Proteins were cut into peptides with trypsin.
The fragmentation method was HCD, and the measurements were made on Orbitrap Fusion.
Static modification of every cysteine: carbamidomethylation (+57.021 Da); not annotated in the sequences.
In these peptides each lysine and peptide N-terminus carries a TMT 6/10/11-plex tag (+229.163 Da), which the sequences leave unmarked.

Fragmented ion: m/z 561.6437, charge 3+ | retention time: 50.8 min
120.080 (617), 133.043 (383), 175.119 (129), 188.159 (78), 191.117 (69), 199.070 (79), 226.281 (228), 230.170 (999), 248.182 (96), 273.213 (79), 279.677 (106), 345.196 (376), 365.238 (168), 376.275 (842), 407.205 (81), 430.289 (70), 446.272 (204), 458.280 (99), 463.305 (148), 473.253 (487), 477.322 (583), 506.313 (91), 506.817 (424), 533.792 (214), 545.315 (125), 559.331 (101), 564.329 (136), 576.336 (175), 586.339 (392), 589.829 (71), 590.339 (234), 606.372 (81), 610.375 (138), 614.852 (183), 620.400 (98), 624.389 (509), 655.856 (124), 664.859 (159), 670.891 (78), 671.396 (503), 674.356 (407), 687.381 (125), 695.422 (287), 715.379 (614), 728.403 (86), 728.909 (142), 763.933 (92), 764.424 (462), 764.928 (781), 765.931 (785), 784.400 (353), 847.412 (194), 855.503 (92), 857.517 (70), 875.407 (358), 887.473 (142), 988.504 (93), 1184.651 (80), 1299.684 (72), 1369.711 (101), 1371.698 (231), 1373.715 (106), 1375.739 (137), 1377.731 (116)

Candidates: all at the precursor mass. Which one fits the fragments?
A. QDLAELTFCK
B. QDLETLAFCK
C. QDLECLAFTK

C, namely QDLECLAFTK. The b and y ions that match come to 3 for A, 4 for B and 9 for C.

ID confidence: near certain, 98%
Peak annotations:
| m/z | ion |
|---|---|
| 230.170 | intact tag |
| 376.275 | y1 |
| 120.080 | immonium F |
| 715.379 | b4 |
| 477.322 | y2 |
| 624.389 | y3 |
| 473.253 | b2 |
| 586.339 | b3 |
| 133.043 | immonium C(cam) |
| 875.407 | b5 |
| 695.422 | y4 |
| 847.412 | a5 |
| 687.381 | a4 |
| 988.504 | b6 |
| 606.372 | y3-H2O |